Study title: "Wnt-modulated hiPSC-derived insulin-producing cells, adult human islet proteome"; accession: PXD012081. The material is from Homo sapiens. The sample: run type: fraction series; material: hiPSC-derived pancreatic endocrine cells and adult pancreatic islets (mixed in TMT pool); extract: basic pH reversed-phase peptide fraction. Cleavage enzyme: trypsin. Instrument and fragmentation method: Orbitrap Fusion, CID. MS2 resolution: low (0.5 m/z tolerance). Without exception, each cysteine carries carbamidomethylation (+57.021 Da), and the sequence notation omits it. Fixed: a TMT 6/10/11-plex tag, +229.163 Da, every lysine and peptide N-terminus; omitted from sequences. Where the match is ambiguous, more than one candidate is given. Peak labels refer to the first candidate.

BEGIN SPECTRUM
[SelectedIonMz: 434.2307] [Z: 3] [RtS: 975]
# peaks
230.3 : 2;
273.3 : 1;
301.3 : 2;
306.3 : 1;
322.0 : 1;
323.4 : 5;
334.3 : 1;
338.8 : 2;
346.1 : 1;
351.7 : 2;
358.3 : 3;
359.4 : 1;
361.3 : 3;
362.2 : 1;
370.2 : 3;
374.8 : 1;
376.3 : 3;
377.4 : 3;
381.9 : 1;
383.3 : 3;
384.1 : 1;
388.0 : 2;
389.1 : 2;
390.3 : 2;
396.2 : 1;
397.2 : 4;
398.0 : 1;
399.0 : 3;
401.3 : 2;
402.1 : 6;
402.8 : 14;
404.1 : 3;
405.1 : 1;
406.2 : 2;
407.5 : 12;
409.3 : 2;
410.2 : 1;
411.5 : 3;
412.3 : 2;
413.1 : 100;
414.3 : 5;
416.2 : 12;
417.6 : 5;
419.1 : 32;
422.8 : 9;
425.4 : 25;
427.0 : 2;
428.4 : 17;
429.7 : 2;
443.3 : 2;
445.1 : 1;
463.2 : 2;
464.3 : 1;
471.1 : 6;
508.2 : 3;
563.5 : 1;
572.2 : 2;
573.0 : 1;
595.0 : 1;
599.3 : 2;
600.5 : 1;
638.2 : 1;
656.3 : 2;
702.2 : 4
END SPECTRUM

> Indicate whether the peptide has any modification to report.
Yes, namely oxidation on M6.

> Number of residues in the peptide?
Its length is 8 residues.

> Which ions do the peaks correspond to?
428.4 [p-H2O^3] | 407.5 [y6-NH3^2] | 416.2 [y6^2] | 397.2 [b5^2] | 702.2 [y5] | 358.3 [b1] | 508.2 [y3] | 361.3 [y2] | 351.7 [y5^2]

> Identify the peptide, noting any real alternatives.
1) QLQGHM(+15.99)WR	99%

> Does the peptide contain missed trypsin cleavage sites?
No missed cleavages.